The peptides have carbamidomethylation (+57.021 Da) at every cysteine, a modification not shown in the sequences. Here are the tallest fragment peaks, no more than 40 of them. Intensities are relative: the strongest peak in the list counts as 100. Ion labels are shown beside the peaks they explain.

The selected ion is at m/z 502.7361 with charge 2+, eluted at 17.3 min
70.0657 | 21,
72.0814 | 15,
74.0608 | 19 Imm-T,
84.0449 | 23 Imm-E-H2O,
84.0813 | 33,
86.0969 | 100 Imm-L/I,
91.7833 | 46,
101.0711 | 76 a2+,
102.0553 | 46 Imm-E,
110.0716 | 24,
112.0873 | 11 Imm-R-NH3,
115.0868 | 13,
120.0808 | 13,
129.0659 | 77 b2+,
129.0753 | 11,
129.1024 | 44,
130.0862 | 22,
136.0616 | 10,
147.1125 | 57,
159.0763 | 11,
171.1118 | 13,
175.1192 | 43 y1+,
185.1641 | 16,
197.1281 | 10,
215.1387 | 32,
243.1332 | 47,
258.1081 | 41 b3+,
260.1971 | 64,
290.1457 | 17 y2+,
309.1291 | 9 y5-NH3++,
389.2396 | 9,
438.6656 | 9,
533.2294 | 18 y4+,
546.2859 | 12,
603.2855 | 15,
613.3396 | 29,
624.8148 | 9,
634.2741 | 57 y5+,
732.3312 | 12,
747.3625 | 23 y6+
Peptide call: GAELTNEDR (0.99)
PTMs: none
Molecular formula: C39H65N13O18
Precursor mass error: +0.6 ppm
Explained intensity: 48%
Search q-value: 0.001
Taxon: Mus musculus
Precursor neutral mass: 1003.458 Da
Stretches of unproven order: G1-A2, N6-E7

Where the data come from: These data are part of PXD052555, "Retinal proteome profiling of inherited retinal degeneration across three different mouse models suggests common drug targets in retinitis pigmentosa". Sample species: Mus musculus. Sample conditions: material: retina; genotype: wild type; health: healthy; time: postnatal day 38; setting: dark rearing to postnatal day 28, then cyclic light rearing for 9 days; sex: female. Enzyme used for proteolysis: trypsin. Fragmentation by HCD; spectra measured on Q Exactive.